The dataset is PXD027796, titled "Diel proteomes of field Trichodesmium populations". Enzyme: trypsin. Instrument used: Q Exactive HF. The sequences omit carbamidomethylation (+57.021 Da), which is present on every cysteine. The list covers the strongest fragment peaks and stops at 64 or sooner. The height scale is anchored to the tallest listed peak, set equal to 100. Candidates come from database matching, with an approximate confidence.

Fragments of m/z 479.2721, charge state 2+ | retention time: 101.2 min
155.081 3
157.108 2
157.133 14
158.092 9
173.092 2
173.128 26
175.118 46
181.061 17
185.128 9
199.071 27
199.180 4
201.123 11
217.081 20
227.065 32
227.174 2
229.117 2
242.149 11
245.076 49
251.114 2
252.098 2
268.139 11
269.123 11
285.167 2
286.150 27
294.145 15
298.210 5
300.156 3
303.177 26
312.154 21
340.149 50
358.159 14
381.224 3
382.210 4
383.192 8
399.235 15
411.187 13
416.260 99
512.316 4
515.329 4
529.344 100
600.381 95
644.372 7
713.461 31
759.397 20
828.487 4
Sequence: EDLAILQR
Est. probability: 99%
PTMs: none
Calculated mass: 956.5291 Da
Precursor error: +0.6 ppm
Share of listed intensity explained: 79%
Backbone bonds with an ion: 7 of 7
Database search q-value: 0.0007
Explained peaks: 529.344 y4; 416.260 y3; 600.381 y5; 340.149 b3-H2O; 245.076 b2; 175.118 y1; 227.065 b2-H2O; 713.461 y6; 286.150 y2-NH3; 303.177 y2; 217.081 a2; 399.235 y3-NH3; 157.133 int LA-CO; 358.159 b3; 411.187 b4-H2O; 242.149 int LQ; 201.123 int DL-CO; 158.092 y1-NH3; 185.128 int LA; 298.210 int LAI; 199.180 int IL-CO; 828.487 y7; 512.316 y4-NH3; 300.156 int DLA; 227.174 int IL; 285.167 y2-H2O; 157.108 y1-H2O; 229.117 int DL